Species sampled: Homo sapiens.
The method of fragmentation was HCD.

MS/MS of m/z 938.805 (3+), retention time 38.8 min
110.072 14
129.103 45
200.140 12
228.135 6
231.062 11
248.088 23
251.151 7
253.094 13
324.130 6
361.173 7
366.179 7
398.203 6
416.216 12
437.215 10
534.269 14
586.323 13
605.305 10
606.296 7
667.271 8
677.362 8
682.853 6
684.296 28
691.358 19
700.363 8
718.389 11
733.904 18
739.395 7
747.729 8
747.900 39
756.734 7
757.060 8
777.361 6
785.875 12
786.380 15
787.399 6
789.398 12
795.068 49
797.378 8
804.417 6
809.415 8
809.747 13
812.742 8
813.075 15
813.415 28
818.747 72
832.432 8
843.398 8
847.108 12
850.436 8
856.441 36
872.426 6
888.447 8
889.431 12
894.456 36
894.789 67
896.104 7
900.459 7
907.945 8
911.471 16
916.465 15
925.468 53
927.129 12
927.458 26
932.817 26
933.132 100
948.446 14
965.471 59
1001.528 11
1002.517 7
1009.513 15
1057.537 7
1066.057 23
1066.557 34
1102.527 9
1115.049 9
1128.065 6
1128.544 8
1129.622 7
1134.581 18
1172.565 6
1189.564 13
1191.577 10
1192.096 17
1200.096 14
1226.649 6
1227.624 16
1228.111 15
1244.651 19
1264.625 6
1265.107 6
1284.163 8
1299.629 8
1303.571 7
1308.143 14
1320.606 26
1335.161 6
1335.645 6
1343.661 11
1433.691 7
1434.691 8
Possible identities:
#1 KASEGLNSTLKDHIMSHPALHDALND [firm]
Matched intensity: 61% | Cleavages seen: 22 of 25 | From protein: tRNA:m(4)X modification enzyme TRM13 homolog (TRMT13, Q9NUP7) | Taxon: Homo sapiens | Neutral mass: 2813.393 Da | Residues whose order the peaks leave open: G5-L6, P18-A19, N25-D26
What each peak is: 248.088: y2, 361.173: y3, 684.296: y6, 797.378: y7, 965.471: y9, 1102.527: y10, 1189.564: y11, 1320.606: y12, 1433.691: y13, 785.875: y14²⁺, 843.398: y15²⁺, 1115.049: y20²⁺, 1200.096: y22²⁺, 1264.625: y23²⁺, 1308.143: y24²⁺, 872.426: y24³⁺, 1343.661: y25²⁺, 896.104: y25³⁺, 200.140: b2, 416.216: b4, 586.323: b6, 700.363: b7, 787.399: b8, 888.447: b9, 1001.528: b10, 1129.622: b11, 1244.651: b12, 691.358: b13²⁺, 747.900: b14²⁺, 813.415: b15²⁺, 925.468: b17²⁺, 1009.513: b19²⁺, 1066.057: b20²⁺, 1134.581: b21²⁺, 1192.096: b22²⁺, 1227.624: b23²⁺, 1284.163: b24²⁺, 231.062: y2-NH3, 667.271: y6-NH3, 948.446: y9-NH3, 1303.571: y12-NH3, 777.361: y14-NH3²⁺, 1191.577: y22-NH3²⁺, 1299.629: y24-NH3²⁺, 398.203: b4-H2O, 1226.649: b12-H2O, 682.853: b13-NH3²⁺, 739.395: b14-NH3²⁺, 804.417: b15-H2O²⁺, 916.465: b17-H2O²⁺, 1057.537: b20-NH3²⁺, 933.132: p-NH3³⁺, 228.135: int. LN, 251.151: int. HI, 253.094: int. DH, 324.130: int. HDA, 366.179: int. DHI, 437.215: int. ALHD, 534.269: int. PALHD, 605.305: int. PALHDA, 110.072: immonium H, 786.380: y14²⁺ M+1, 1066.557: b20²⁺ M+1, 1434.691: y13 M+1